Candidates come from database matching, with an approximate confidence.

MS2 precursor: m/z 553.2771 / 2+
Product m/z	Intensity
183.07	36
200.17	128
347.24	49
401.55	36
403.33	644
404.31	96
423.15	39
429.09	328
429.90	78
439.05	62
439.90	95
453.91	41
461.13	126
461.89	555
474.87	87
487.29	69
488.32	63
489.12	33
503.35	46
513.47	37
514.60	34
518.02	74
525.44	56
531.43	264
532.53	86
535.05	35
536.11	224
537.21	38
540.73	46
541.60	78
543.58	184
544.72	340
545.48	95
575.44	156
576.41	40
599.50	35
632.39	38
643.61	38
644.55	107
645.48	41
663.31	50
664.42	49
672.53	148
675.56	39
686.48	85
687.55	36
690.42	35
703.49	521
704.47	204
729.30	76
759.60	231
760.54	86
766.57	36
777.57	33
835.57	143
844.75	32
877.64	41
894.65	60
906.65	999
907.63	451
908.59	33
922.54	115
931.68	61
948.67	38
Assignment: AQFDLQPMR
Confidence: 0.99
Lower-ranked matches: -
Mass error: +0.9 ppm
Explained intensity: 57%
Source protein: Acyl-coenzyme A oxidase (SELMODRAFT_442553, D8RTZ2)
Protein positions: 17-25
Organism: Selaginella moellendorffii
Observed mass: 1104.540 Da
Order not fixed by the main ion series: A1-Q2, P7-M8
What each peak is: 183.07 = b2-NH3+, 200.17 = b2+, 347.24 = b3+, 403.33 = y3+, 404.31 = y3+ isotope, 453.91 = y7++, 531.43 = y4+, 532.53 = y4+ isotope, 544.72 = parent-H2O++, 575.44 = b5+, 576.41 = b5+ isotope, 644.55 = y5+, 645.48 = y5+ isotope, 686.48 = b6-NH3+, 687.55 = b6-NH3+ isotope, 703.49 = b6+, 704.47 = b6+ isotope, 759.60 = y6+, 760.54 = y6+ isotope, 906.65 = y7+, 907.63 = y7+ isotope, 931.68 = b8+

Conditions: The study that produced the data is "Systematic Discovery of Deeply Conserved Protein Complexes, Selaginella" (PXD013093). Biological source: Selaginella moellendorffii. Peptides were generated by digestion with trypsin. Measurements were performed with Orbitrap Fusion Lumos as the instrument. The fragment scans are low resolution (about ±0.5 m/z).